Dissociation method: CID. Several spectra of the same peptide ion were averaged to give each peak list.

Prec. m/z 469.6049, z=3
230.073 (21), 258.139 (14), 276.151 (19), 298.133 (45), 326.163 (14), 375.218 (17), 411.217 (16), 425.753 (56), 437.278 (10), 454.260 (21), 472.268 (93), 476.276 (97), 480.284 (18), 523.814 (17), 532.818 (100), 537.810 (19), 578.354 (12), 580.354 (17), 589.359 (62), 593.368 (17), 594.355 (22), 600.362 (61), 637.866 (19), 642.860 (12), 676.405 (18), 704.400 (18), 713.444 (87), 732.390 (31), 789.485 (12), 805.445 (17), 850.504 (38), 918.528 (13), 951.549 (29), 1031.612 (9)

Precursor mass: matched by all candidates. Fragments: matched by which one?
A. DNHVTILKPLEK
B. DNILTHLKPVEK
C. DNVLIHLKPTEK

Chosen: B (DNILTHLKPVEK).

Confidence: near certain, 99%
Identified fragments:
532.818,y9++
476.276,y8++
472.268,y4
713.444,y6
589.359,y10++
600.362,y5
425.753,y7++
850.504,y7
951.549,y8
230.073,b2
454.260,y4-H2O
276.151,y2
637.866,y11-NH3++
480.284,int(THLK)
580.354,y10-H2O++
375.218,y3
523.814,y9-H2O++
258.139,y2-H2O
326.163,int(PVE)